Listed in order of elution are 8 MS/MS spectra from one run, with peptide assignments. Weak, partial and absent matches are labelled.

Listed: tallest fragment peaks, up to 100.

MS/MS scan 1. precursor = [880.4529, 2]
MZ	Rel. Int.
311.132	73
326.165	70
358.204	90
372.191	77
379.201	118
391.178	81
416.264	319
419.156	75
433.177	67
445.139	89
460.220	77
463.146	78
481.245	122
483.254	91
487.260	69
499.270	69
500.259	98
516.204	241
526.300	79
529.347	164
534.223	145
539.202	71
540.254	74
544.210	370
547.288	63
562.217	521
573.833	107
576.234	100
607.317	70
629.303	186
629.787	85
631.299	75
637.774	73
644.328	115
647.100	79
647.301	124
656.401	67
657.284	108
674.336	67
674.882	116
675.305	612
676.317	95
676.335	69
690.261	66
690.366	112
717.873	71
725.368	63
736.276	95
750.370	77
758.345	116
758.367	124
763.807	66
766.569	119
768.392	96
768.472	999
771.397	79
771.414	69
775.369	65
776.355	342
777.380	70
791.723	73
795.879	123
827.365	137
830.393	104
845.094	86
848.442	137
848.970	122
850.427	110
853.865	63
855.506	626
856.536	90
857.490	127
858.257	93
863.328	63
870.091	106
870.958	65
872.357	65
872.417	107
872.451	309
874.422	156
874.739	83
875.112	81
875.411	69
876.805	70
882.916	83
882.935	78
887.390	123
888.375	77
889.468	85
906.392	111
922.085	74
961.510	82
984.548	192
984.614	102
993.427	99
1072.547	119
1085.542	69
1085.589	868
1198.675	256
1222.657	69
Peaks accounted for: y3 +QLR at 416.264, y4 +L at 529.347, y7 +PAA at 768.472, y8 +S at 855.506, y9 +E at 984.548, y10 +T at 1085.589, y11 +I at 1198.675, b4 at 463.146, b5 +V at 562.217, b6 +I at 675.305, b7 +T at 776.355, y14-H2O^2 at 771.397, b4-H2O at 445.139, b5-H2O at 544.210, b6-H2O at 657.284, b7-H2O at 758.345, b8-H2O at 887.390, a5 at 534.223, int AS[Formyl]M[Oxidation]V at 433.177
Likeliest peptide: EAS[Formyl]M[Oxidation]VITESPAALQLR 85%; alternatively [Formyl]-EASM[Oxidation]VITESPAALQLR 5%
Positional isomers that this scan does not fully resolve.
Mods: formylation on S3 and oxidation on M4
Source protein: STOM protein (STOM, A8E4P3)
Position in protein: 236-251
Measured neutral mass: 1758.891 Da

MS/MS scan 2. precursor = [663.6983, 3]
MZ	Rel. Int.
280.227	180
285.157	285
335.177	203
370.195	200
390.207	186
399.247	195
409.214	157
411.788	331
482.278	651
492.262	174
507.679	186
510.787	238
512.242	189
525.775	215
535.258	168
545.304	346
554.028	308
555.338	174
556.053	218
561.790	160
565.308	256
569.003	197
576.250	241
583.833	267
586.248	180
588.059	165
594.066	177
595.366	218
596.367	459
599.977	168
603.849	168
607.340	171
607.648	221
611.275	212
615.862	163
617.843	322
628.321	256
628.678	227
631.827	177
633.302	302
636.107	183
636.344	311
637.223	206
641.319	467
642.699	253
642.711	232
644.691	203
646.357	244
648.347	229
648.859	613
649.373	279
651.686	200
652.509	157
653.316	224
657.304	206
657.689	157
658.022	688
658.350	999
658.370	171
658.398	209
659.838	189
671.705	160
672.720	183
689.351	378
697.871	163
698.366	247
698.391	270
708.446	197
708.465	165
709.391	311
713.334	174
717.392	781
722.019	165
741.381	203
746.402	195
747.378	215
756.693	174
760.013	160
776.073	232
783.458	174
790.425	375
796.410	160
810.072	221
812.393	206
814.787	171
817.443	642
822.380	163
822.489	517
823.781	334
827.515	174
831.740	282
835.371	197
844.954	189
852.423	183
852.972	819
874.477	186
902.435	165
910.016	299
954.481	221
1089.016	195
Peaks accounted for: y3 +IH[Carbamidomethyl]R at 482.278, y4 +I at 595.366, y5 +L at 708.446, y6 +N at 822.489, y10^2 at 648.859, y11^2 +H at 717.392, y13^2 +SI at 817.443, y14^2 +A at 852.972, y16^3 +NL at 644.691, b3 +GNL at 285.157, b9 at 954.481, b12^2 +NVN at 641.319, b13^2 +L at 697.871, b13-NH3^2 at 689.351, parent-H2O^3 at 657.689, parent-NH3^3 at 658.022, parent-NH3^3 iso1 at 658.350, b13^2 iso1 at 698.366
Likeliest peptide: GNLASIHNFNVNLIIH[Carbamidomethyl]R 70%
Measured neutral mass: 1988.073 Da

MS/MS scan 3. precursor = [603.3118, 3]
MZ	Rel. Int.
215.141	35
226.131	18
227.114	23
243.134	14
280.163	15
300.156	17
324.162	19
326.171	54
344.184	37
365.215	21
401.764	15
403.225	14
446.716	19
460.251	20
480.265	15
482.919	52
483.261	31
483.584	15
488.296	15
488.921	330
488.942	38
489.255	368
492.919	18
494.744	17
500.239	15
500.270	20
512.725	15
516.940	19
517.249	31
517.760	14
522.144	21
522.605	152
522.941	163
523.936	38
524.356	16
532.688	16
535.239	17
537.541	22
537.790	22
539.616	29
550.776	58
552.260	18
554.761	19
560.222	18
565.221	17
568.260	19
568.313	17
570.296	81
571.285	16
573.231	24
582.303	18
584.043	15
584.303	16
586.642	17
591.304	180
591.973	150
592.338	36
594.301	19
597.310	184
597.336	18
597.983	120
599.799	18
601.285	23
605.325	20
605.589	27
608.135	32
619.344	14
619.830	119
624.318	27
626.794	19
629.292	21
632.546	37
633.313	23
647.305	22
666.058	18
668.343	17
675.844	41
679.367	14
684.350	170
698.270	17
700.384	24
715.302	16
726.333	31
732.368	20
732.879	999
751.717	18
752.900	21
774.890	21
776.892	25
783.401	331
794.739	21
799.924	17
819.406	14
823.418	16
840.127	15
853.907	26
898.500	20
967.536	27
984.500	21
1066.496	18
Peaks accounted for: y3 +FAK at 365.215, y5 +IN at 592.338, y9^2 at 570.296, y10^2 +V at 619.830, y11^2 +E at 684.350, y12^2 +P at 732.879, y12^3 at 488.921, y13^2 +T at 783.401, y13^3 at 522.605, b2 +EL at 243.134, b3 +T at 344.184, y11-NH3^2 at 675.844, y13-NH3^2 at 774.890, b3-H2O at 326.171, b5-H2O at 552.260, b10-H2O^2 at 599.799, a2 at 215.141, parent-H2O^3 at 597.310, y12^3 iso1 at 489.255, y13^3 iso1 at 522.941
Likeliest peptide: ELTPEVREN[Deamidated]FINFAK 60%; alternatively ELTPEVRENFIN[Deamidated]FAK 30%
Positional isomers that this scan does not fully resolve.
Source protein: Lipocalin 2 (LCN2, E1B6Z6)
Position in protein: 180-194
Measured neutral mass: 1806.914 Da

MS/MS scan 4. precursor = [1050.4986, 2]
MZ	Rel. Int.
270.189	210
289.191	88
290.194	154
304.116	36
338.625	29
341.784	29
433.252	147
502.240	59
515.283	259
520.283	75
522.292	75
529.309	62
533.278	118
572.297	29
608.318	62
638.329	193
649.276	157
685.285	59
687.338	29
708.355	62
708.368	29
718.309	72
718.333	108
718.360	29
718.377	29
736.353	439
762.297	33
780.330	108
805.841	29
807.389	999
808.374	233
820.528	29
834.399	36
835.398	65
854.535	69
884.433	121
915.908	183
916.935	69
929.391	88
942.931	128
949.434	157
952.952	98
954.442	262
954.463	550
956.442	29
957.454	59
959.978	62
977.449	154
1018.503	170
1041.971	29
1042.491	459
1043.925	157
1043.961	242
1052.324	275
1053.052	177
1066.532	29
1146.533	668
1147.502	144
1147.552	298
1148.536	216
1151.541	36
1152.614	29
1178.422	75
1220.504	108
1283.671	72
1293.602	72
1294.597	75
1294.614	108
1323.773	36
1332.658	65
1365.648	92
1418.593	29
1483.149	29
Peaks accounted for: y3 +AAK at 289.191, y5 +PE at 515.283, y7 +GD at 687.338, y8 +F at 834.399, y11 +PTN at 1146.533, y12 +F at 1293.602, y17^2 at 915.908, b3 +[Carbamidomethyl]-VLY at 433.252, b4 +S at 520.283, b6 +SE at 736.353, b7 +A at 807.389, b8 +F at 954.463, b6-H2O at 718.333, a6 at 708.355, parent-NH3^2 at 1041.971, int SSE at 304.116, y12 iso1 at 1294.597, y12 iso1 at 1294.614
Likeliest peptide: [Carbamidomethyl]-VLYSSEAFPTNFGDPEAAK 75%
Measured neutral mass: 2098.983 Da

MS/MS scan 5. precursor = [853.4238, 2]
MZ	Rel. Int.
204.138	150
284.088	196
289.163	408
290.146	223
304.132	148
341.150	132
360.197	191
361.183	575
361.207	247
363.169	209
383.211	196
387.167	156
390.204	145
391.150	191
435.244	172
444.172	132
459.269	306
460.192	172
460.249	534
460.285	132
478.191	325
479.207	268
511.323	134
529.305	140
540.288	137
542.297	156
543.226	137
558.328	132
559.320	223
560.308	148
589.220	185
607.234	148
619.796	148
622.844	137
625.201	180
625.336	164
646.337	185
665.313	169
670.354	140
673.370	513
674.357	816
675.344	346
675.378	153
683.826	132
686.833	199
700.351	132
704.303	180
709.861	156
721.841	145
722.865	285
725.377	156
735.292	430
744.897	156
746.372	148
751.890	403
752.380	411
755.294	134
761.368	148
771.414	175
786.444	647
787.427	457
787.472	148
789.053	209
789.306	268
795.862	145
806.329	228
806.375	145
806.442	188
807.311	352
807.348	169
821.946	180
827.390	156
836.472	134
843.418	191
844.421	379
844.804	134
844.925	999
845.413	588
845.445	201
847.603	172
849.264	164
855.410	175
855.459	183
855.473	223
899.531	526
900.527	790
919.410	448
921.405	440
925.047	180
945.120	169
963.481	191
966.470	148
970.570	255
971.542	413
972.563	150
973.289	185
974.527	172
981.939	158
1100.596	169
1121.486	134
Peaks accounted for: y2 +N[Deamidated]R at 290.146, y3 +A at 361.183, y4 +V at 460.249, y5 +V at 559.320, y7 +ID at 787.427, y9 +AI at 971.542, y13^2 at 722.865, b4 at 363.169, b5 +D at 478.191, b6 +E at 607.234, b7 +Q at 735.292, b8 +A at 806.329, b9 +I at 919.410, y5-NH3 at 542.297, b6-H2O at 589.220, b8-NH3 at 789.306, parent-H2O^2 at 844.421, int DEQA at 444.172
Likeliest peptide: GFGTDEQAIIDVVAN[Deamidated]R 90%
Mods: deamidation on N15
Source protein: Annexin A7 (ANXA7, P20072)
Position in protein: 175-190
Measured neutral mass: 1704.833 Da

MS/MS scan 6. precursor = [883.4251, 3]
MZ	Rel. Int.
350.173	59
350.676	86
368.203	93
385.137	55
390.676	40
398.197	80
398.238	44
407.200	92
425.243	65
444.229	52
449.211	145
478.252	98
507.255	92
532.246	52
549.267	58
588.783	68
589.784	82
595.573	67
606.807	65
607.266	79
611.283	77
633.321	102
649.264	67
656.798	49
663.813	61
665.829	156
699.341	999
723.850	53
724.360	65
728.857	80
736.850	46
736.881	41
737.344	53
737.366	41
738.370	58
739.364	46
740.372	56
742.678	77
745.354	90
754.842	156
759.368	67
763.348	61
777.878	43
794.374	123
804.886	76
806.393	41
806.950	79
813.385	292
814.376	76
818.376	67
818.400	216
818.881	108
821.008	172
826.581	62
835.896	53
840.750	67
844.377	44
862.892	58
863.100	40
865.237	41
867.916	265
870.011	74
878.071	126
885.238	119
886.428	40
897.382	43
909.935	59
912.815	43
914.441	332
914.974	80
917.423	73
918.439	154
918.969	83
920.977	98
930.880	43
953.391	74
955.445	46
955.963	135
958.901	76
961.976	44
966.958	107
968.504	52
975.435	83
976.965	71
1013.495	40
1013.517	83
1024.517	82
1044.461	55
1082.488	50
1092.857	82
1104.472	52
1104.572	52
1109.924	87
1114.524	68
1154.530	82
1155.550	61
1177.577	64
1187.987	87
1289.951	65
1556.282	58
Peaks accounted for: y7 at 699.341, y7^2 at 350.173, y8 +N at 813.385, y8^2 at 407.200, y9 +T at 914.441, y10 +V at 1013.495, y10^2 at 507.255, y11^2 +Y at 588.783, y17^2 at 955.963, y20^3 +PAM[Oxidation] at 742.678, y21^2 +K at 1177.577, b6 at 738.370, b9^2 +PFD at 549.267, b12^2 +LM[Dioxidation]V at 736.850, b13^2 +Y at 818.376, b14^2 +V at 867.916, b15^2 +T at 918.439, y8-H2O^2 at 398.197, y9-NH3^2 at 449.211, b7-NH3 at 818.400, b15-NH3^2 at 909.935, b16-NH3^2 at 966.958, int KPAM[Oxidation] at 444.229, b13^2 iso1 at 818.881
Likeliest peptide: FFKPAM[Oxidation]PFDLM[Dioxidation]VYVTNPDGSPAR 35%
Measured neutral mass: 2647.253 Da

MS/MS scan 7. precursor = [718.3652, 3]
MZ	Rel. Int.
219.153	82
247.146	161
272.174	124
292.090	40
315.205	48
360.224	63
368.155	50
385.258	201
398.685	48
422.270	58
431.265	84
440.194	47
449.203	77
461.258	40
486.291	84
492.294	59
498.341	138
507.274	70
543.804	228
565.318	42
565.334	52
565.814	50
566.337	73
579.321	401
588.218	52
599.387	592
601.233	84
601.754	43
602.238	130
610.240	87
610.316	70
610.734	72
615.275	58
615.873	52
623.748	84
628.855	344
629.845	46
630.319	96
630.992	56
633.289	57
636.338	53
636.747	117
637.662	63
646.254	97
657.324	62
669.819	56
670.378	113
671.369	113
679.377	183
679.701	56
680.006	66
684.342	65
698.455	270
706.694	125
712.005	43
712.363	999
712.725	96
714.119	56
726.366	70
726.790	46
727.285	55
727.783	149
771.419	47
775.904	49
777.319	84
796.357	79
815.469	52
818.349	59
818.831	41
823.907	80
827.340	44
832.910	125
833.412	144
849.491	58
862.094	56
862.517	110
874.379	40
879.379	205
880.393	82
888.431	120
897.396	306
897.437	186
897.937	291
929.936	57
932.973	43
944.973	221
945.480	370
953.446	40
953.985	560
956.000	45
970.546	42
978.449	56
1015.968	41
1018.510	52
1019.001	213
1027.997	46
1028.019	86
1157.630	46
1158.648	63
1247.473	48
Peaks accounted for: none made
Likeliest peptide: no reliable match
Measured neutral mass: 2152.074 Da

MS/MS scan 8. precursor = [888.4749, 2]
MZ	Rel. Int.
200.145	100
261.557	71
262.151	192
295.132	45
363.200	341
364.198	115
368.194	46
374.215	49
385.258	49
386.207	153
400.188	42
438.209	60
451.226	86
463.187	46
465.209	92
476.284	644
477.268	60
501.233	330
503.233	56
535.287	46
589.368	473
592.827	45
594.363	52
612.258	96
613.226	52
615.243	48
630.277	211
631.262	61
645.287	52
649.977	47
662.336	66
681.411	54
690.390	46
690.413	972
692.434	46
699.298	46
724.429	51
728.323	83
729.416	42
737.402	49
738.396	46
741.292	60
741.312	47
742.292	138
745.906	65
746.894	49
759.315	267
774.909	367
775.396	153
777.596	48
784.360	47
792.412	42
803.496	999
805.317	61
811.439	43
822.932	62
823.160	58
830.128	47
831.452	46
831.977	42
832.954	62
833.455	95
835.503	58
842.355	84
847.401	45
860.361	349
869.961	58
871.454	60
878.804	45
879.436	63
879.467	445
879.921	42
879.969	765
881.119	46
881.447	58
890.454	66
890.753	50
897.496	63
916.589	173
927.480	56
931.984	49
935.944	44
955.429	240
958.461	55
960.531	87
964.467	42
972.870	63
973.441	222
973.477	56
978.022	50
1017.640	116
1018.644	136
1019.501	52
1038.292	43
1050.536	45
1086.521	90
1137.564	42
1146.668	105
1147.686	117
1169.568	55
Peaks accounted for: y2 +SR at 262.151, y3 +T at 363.200, y4 +L at 476.284, y5 +L at 589.368, y6 +T at 690.413, y7 +L at 803.496, y8 +I at 916.589, y9 +T at 1017.640, y10 +E at 1146.668, y14^2 at 774.909, y15^2 +L at 831.452, b4 at 386.207, b5 +D at 501.233, b6 +E at 630.277, b7 +E at 759.315, b8 +T at 860.361, b9 +I at 973.441, b10 +L at 1086.521, y13-H2O^2 at 737.402, y15-NH3^2 at 822.932, b4-H2O at 368.194, b6-H2O at 612.258, b7-H2O at 741.312, b8-H2O at 842.355, b9-H2O at 955.429, b11-H2O at 1169.568, parent-H2O^2 at 879.467, parent-NH3^2 at 879.969, y9 iso1 at 1018.644
Likeliest peptide: [Carbamidomethyl]-GLGTDEETILTLLTSR 85%
Mods: carbamidomethylation on the N-terminus
Source protein: Annexin A5 (ANXA5, P81287)
Position in protein: 30-45
Measured neutral mass: 1774.935 Da

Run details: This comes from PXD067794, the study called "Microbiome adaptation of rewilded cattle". The biological material was derived from Bos taurus. The sample: material: feces; setting: rewilded free-ranging herd, forest and coastal foraging; extract: microbial cell protein, in-gel tryptic digest. The proteins were cleaved with trypsin. Measured on timsTOF Pro.